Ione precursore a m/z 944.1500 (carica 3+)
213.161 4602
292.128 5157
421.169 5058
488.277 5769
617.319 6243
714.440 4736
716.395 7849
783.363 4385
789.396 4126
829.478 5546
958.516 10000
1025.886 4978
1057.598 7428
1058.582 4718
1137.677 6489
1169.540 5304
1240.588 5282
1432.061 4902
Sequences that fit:
- SGFEPASLKEEVGEEAIVELVENGK(ac)K - fairly high, 85%
- other - very low, 15%
Monoisotopic mass: 2829.4284 Da
Error: -0.1 ppm
Intensity explained: 56%
Bond coverage: 8 of 25
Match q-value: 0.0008
Protein's organism: Homo sapiens
Precursor neutral mass: 2829.428 Da
Order taken from the database: S1-F3, P5-I17, N23-K26
What each peak is: y8+ = 958.516, y6+ = 716.395, y9+ = 1057.598, y5+ = 617.319, y4+ = 488.277, y7+ = 829.478, b3+ = 292.128, b4+ = 421.169, IV internal = 213.161

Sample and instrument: Sample origin: Homo sapiens. The sample: strain: SGBS; material: differentiating adipocytes (cells); treatment: adipogenic differentiation; extract: acetyl-lysine immunoaffinity enriched peptides. The peptides result from digestion with trypsin. Spectra were acquired on Q Exactive HF.